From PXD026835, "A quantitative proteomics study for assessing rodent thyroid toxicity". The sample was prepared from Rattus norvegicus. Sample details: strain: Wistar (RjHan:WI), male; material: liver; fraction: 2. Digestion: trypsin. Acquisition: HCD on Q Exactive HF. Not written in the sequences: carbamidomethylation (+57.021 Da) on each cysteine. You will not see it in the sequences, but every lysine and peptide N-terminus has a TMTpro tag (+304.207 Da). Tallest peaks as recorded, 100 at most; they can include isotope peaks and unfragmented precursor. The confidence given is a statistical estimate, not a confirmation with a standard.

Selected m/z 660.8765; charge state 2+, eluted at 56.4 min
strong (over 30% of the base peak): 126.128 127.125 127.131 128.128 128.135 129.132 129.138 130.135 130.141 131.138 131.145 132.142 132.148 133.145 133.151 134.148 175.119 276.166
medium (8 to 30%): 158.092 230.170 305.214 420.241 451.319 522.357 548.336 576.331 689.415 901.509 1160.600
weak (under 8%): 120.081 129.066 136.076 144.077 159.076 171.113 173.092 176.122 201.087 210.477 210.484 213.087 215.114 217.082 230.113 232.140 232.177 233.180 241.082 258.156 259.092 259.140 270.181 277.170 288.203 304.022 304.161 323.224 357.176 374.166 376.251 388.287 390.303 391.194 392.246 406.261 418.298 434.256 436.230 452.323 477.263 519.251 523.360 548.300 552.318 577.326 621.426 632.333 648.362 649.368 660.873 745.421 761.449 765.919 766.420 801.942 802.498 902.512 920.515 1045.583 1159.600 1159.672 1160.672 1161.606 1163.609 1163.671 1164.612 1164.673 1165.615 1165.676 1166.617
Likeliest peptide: DGVILGADTR
P(correct): 99%
Also possible: none close
Matched intensity: 84%
Source protein: Proteasome subunit beta type-10 (Psmb10, Q4KM35)
Residues: 49-58
Taxon: Rattus norvegicus
Measured neutral mass: 1319.738 Da
Residues the ladder does not order: G6-A7
Assignments:
m/z 126.128: reporter
m/z 127.125: reporter
m/z 127.131: reporter
m/z 128.128: reporter
m/z 128.135: reporter
m/z 129.066: internal-GA
m/z 129.132: reporter
m/z 129.138: reporter
m/z 130.135: reporter
m/z 130.141: reporter
m/z 131.138: reporter
m/z 131.145: reporter
m/z 132.142: reporter
m/z 132.148: reporter
m/z 133.145: reporter
m/z 133.151: reporter
m/z 134.148: reporter
m/z 158.092: y(1)-NH3+
m/z 171.113: internal-LG
m/z 175.119: y(1)+
m/z 176.122: y(1)+ M+1
m/z 217.082: internal-DT
m/z 258.156: y(2)-H2O+
m/z 259.140: y(2)-NH3+
m/z 270.181: internal-GVI
m/z 276.166: y(2)+
m/z 277.170: y(2)+ M+1
m/z 305.214: cleaved tag
m/z 357.176: internal-LGAD
m/z 374.166: y(3)-NH3+
m/z 391.194: y(3)+
m/z 392.246: a(1)+
m/z 420.241: b(1)+
m/z 477.263: b(2)+
m/z 519.251: y(5)+
m/z 548.336: a(3)+
m/z 576.331: b(3)+
m/z 632.333: y(6)+
m/z 660.873: prec++
m/z 689.415: b(4)+
m/z 745.421: y(7)+
m/z 802.498: b(5)+
m/z 901.509: y(9)+
m/z 902.512: y(9)+ M+1
m/z 1045.583: b(8)+